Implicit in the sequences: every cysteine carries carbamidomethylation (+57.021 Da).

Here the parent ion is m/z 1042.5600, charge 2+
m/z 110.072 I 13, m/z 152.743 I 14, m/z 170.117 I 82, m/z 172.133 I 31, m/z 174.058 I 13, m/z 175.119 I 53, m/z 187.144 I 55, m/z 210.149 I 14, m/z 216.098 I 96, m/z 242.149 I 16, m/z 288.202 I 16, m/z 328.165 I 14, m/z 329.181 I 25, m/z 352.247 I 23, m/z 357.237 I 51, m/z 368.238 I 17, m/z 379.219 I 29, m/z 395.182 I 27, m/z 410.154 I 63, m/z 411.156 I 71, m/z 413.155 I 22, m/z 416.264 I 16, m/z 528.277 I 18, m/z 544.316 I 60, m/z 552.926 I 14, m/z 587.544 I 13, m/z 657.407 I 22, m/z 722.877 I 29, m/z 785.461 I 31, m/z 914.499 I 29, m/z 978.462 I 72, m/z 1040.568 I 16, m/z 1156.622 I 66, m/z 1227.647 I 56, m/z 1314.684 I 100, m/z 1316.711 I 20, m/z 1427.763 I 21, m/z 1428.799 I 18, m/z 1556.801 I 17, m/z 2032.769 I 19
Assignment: SQIQAQISALEEQLQQIR with an M+1 precursor (90%)
PTMs: none | Elemental formula: C88H151N27O31 | Theoretical neutral mass: 2082.1069 Da | Protein match: Keratin, type I cytoskeletal 10 (KRT10, P13645) | Position in protein: 405-422 | Precursor neutral mass: 2083.105 Da (M+1 peak) | Residues whose order the peaks leave open: S1-Q2, Q4-A5
Interpreted peaks:
  175.119 y1
  288.202 y2
  416.264 y3
  544.316 y4
  657.407 y5
  785.461 y6
  914.499 y7
  1156.622 y9
  1227.647 y10
  1314.684 y11
  1427.763 y12
  216.098 b2
  329.181 b3
  528.277 b5
  1040.568 b10
  242.149 internal QI

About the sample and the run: The origin of the sample is Homo sapiens. Conditions of this sample: extract: multidrug inhibitor bead kinase enrichment; method: 2 m monolithic silica-C18 column, Q Exactive. Dissociation method: HCD.